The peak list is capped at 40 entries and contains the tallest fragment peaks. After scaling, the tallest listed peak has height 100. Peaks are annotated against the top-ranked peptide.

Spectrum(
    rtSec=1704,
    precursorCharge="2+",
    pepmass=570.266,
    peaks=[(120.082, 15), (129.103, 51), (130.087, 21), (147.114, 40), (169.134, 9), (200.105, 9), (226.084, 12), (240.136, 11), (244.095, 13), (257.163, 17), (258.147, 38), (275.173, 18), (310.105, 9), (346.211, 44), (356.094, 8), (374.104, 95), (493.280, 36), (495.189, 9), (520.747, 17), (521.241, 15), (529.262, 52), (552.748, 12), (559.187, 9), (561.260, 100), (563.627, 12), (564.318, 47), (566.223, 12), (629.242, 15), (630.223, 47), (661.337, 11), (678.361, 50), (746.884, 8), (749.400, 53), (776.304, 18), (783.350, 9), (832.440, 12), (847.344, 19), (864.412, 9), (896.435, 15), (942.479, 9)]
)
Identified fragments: 147.114: y1 +K, 275.173: y2 +Q, 346.211: y3 +A, 493.280: y4 +F, 564.318: y5 +A, 678.361: y6 +N, 749.400: y7 +A, 896.435: y8 +M[+15.9949], 244.095: b2 +QD, 129.103: y1-H2O, 130.087: y1-NH3, 257.163: y2-H2O, 258.147: y2-NH3, 661.337: y6-NH3, 832.440: y8-CH4SO, 226.084: b2-H2O, 374.104: b3-NH3, 559.187: b5-NH3, 629.242: b6-H2O, 630.223: b6-NH3, 776.304: b7-H2O, 847.344: b8-H2O, 561.260: precursor-H2O^2, 200.105: internal AQ, 120.082: immonium F
Suggested sequence: QDM[+15.9949]ANAFAQK
Certainty: 99%
Other candidates: n/a
PTMs: oxidation on M3
Formula: C47H74N14O17S
Backbone bonds with an ion: 8 of 9
Protein's organism: Homo sapiens
Measured neutral mass: 1138.517 Da

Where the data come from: Biological source: Homo sapiens. enzyme=trypsin. Ion dissociation was performed by HCD.